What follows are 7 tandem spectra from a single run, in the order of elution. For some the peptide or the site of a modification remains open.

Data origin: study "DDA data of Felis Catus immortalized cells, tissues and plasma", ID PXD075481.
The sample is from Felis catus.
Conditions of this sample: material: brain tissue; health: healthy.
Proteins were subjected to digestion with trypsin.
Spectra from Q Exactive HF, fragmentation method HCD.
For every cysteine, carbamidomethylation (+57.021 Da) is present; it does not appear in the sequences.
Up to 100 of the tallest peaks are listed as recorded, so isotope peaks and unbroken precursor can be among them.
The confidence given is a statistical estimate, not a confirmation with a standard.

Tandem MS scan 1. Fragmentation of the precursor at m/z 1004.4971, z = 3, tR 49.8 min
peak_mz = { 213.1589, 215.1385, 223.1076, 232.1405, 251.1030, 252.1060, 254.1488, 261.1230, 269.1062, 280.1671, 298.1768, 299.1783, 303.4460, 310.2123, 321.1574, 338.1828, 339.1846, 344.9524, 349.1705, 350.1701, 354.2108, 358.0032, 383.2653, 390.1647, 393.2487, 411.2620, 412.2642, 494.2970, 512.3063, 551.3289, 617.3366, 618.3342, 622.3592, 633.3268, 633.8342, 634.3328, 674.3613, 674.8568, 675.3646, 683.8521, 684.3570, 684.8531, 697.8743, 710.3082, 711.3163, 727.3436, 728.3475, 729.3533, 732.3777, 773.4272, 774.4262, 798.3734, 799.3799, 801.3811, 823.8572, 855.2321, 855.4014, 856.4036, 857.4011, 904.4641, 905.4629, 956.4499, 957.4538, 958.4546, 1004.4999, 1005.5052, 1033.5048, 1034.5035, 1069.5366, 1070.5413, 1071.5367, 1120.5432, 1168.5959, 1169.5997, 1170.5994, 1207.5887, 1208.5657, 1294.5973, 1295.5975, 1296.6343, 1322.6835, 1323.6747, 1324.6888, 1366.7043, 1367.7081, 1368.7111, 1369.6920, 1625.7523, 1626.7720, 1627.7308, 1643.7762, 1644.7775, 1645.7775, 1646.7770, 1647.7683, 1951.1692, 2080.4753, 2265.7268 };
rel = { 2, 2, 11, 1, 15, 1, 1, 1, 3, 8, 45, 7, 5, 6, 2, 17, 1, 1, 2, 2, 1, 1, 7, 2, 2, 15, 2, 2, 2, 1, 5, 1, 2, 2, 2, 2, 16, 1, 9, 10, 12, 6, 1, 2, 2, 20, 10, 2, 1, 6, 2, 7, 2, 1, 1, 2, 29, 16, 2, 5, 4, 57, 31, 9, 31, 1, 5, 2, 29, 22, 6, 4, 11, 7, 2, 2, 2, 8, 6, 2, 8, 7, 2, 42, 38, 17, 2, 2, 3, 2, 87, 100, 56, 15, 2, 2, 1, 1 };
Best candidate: unknown
Precursor neutral mass: 3010.469 Da

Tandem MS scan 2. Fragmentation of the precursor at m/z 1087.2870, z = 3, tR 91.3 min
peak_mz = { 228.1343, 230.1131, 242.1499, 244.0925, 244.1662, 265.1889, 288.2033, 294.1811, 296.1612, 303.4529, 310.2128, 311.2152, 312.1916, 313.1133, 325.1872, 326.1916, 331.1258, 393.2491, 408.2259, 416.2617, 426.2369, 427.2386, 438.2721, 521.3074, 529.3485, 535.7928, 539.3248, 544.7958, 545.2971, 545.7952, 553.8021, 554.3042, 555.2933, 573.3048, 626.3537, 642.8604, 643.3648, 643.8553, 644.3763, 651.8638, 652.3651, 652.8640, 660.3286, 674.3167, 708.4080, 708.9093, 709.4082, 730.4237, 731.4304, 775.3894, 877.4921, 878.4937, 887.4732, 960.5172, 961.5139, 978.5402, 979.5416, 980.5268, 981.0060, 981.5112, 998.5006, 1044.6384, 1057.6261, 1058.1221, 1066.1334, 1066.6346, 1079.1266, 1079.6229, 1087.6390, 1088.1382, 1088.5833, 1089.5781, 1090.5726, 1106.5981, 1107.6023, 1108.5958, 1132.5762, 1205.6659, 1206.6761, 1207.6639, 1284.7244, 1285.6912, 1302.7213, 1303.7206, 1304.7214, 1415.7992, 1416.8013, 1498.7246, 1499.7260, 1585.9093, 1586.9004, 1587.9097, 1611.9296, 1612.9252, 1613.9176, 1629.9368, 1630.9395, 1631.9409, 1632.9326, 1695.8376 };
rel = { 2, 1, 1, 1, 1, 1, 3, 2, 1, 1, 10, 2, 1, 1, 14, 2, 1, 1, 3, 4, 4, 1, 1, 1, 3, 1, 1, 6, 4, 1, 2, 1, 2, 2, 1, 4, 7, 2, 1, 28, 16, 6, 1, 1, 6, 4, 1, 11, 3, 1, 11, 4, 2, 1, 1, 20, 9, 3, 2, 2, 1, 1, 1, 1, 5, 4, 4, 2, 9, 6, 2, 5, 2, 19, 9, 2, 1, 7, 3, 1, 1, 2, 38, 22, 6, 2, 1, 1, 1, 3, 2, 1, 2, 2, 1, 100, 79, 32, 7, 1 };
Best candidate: unassigned
Precursor neutral mass: 3258.839 Da

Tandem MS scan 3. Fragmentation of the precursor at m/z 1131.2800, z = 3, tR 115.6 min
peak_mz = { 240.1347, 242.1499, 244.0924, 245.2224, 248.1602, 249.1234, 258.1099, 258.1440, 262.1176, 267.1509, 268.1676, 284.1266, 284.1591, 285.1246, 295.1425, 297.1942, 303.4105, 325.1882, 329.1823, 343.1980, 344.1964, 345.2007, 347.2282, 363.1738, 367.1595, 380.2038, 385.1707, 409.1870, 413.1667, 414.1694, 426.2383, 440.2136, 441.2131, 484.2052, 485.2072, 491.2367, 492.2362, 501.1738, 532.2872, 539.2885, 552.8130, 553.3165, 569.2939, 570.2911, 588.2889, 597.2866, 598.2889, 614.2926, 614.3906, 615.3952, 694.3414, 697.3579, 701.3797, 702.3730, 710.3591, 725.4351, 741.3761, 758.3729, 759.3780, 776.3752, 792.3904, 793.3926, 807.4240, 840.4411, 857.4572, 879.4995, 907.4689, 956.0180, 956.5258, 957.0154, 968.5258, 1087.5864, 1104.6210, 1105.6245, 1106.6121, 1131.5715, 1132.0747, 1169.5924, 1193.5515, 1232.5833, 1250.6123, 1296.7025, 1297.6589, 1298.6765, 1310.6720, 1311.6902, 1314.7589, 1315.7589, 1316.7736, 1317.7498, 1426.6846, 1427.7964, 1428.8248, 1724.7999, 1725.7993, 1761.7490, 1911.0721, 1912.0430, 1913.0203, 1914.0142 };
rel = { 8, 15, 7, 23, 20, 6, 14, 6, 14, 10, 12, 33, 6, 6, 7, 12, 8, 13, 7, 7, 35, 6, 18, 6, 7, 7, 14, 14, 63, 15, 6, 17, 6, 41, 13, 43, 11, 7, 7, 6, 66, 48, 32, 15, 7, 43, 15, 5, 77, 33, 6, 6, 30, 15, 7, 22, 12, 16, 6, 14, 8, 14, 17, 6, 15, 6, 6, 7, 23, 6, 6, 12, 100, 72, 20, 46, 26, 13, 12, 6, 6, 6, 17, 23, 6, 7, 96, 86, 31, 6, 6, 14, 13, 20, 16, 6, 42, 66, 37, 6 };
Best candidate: LTFFNSTLNTAGLVPEGEALPIPGAHQPGIVTK with an M+2 precursor [likely, 75%]; LTFFNSTLN[+0.9840]TAGLVPEGEALPIPGAHQPGIVTK with an M+1 precursor [long shot, 15%]
The extra dalton could be deamidation or an isotope peak.
Precursor neutral mass: 3390.818 Da (M+2 peak)
Labelled peaks (first sequence): 248.16 (y2), 347.23 (y3), 614.39 (y6), 879.50 (y8), 1104.62 (y11), 552.81 (y11 2+), 1314.76 (y13), 1911.07 (y19), 956.02 (y19 2+), 710.36 (b6), 1087.59 (y11-NH3), 344.20 (b3-H2O), 793.39 (b7-H2O), 907.47 (b8-NH3), 1250.61 (b12-NH3), 242.15 (int AGL), 258.11 (int GEA), 268.17 (int IPG), 284.13 (int PEG), 329.18 (int TLN), 343.20 (int TAGL), 409.19 (int FFN), 413.17 (int PEGE), 484.21 (int PEGEA), 491.24 (int PGAHQ), 588.29 (int PGAHQP), 597.29 (int PEGEAL), 345.20 (b3-H2O isotope), 414.17 (int PEGE isotope), 485.21 (int PEGEA isotope), 492.24 (int PGAHQ isotope), 553.32 (y11 2+ isotope), 598.29 (int PEGEAL isotope), 615.40 (y6 isotope), 956.53 (y19 2+ isotope), 1105.62 (y11 isotope), 1315.76 (y13 isotope), 1316.77 (y13 2nd isotope)

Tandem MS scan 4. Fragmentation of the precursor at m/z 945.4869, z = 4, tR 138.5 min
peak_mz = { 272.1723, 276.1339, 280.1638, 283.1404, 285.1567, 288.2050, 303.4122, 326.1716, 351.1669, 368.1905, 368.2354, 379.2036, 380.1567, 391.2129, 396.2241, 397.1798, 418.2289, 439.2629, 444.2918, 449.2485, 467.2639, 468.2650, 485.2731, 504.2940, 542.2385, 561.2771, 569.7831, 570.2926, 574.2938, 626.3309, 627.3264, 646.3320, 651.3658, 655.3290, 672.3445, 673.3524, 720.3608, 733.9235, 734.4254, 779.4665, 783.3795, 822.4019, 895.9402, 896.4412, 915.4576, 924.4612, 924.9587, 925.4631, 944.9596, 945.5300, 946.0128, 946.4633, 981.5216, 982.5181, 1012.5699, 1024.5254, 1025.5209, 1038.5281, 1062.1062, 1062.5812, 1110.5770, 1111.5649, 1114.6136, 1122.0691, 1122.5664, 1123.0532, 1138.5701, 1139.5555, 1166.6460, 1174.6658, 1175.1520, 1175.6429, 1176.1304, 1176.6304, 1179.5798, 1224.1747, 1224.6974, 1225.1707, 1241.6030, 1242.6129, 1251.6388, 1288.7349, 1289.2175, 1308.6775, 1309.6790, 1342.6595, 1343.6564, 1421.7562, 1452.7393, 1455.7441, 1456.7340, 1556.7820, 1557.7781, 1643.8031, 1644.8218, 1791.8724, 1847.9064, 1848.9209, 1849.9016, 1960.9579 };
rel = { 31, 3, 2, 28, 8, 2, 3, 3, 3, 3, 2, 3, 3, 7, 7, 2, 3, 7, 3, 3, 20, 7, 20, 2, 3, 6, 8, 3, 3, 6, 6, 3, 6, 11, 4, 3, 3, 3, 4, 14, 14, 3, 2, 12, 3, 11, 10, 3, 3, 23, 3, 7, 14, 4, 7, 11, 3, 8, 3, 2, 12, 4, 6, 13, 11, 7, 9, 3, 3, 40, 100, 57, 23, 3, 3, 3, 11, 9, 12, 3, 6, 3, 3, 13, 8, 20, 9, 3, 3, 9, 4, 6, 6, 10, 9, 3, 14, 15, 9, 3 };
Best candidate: FQEHLQLQNLGINPANIGFSTLTM[+15.9949]GSDKFICIR [toss-up, 40%]
Precursor neutral mass: 3777.918 Da
Labelled peaks: 288.21 (y2), 1038.53 (y8), 1791.87 (y15), 896.44 (y15 2+), 1179.58 (y21 2+), 276.13 (b2), 542.24 (b4), 655.33 (b5), 783.38 (b6), 1024.53 (b8), 1138.57 (b9), 569.78 (b9 2+), 1251.64 (b10), 626.33 (b10 2+), 1308.68 (b11), 1421.76 (b12), 1111.56 (b20 2+), 1342.66 (b24 2+), 720.36 (y12-NH3 2+), 561.28 (b9-NH3 2+), 646.33 (b11-NH3 2+), 627.33 (a5), 1110.58 (a9), 283.14 (int NPA), 285.16 (int NLG), 396.22 (int INPA), 1025.52 (b8 isotope), 1309.68 (b11 isotope)

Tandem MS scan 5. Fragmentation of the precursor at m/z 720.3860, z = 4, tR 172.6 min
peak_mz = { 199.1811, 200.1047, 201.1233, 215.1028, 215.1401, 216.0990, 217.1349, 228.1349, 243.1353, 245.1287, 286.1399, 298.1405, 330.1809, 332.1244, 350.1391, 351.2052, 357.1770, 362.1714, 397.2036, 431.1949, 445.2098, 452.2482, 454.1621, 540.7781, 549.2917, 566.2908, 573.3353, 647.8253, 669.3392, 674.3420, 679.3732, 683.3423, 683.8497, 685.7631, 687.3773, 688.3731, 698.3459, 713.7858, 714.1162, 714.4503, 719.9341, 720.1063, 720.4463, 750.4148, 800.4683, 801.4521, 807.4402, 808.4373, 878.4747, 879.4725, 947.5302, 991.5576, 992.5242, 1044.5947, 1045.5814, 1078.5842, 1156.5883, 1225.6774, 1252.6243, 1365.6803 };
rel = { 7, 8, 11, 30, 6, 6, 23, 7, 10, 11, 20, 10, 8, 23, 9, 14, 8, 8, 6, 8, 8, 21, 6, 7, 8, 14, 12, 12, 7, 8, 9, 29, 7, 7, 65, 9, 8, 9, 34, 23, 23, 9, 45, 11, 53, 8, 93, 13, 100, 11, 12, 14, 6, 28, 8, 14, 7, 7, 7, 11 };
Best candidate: LGDPAEYAHLVQAIIENPFINGEVIR [very likely, 90%]
Modified residues: none
Precursor mass error: +4.3 ppm
Share of listed intensity explained: 24%
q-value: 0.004
Precursor neutral mass: 2877.515 Da
Labelled peaks: 573.34 (y5), 687.38 (y6), 800.47 (y7), 947.53 (y8), 286.14 (b3), 647.83 (b12 2+), 1365.68 (b13), 683.34 (b13 2+), 674.34 (b13-H2O 2+), 298.14 (int PAE), 357.18 (int IEN), 683.85 (b13 2+ isotope)

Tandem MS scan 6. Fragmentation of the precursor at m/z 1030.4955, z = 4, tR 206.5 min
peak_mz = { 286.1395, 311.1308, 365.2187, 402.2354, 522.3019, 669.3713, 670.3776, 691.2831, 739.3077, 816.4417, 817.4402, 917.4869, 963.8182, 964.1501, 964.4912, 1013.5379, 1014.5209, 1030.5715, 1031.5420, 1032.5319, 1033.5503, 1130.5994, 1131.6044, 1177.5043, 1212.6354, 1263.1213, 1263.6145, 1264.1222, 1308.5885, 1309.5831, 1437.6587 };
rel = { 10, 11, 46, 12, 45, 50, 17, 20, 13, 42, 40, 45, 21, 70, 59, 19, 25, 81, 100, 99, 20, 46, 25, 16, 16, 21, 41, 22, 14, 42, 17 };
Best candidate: GGEQEEERFDGMLLAM[+15.9949]AQQHEGGVQELVNTFFSFLR with an M+3 precursor [toss-up, 40%]; GGEQEEERFDGM[+15.9949]LLAMAQQHEGGVQELVNTFFSFLR with an M+3 precursor [long shot, 15%]
Positional isomers that this scan does not fully resolve.
Precursor neutral mass: 4117.953 Da (M+3 peak)
Labelled peaks (first sequence): 522.30 (y4), 669.37 (y5), 816.44 (y6), 917.49 (y7), 1130.60 (y9), 1263.12 (y22 2+), 1308.59 (b24 2+), 670.38 (y5 isotope), 817.44 (y6 isotope), 1131.60 (y9 isotope), 1263.61 (y22 2+ isotope), 1264.12 (y22 2+ 2nd isotope)

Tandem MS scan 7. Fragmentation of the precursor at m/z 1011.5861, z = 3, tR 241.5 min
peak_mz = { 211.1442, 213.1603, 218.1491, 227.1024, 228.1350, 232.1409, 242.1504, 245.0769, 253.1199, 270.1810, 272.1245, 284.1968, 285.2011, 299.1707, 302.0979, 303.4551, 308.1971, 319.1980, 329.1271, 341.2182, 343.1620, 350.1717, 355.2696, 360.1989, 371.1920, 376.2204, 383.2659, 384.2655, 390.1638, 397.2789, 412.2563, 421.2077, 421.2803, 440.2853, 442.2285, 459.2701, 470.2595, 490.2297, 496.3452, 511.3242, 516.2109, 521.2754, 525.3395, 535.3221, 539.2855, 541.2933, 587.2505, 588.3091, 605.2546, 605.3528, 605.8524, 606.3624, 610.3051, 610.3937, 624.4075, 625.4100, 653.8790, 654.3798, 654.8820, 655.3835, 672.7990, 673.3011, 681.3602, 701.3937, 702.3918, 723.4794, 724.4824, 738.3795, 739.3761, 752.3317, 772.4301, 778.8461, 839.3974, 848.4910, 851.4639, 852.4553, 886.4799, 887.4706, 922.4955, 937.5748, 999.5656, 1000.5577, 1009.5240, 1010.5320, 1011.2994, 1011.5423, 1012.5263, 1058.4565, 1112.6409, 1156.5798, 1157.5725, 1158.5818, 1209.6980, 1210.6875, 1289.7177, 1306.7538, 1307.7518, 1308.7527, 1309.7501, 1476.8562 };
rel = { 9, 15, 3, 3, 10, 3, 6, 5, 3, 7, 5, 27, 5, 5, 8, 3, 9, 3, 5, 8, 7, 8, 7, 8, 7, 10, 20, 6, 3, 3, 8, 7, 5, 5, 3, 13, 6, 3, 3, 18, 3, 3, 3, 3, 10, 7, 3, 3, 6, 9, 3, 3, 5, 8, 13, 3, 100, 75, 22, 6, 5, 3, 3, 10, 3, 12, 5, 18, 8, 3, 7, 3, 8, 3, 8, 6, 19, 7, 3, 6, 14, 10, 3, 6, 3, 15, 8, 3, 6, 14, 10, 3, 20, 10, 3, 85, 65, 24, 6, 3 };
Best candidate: LGAHVQTLITVLQNQAPLGLFSISAVANR with an M+1 precursor [long shot, 25%]; PHVVVLVATVRALKM[+15.9949]HGGGPTVTAGLPLPK with an M+1 precursor [long shot, 5%]
Different peptides fit this precursor.
Precursor neutral mass: 3031.736 Da (M+1 peak)
Labelled peaks (first sequence): 360.20 (y3), 459.27 (y4), 772.43 (y15 2+), 999.57 (y19 2+), 242.15 (b3)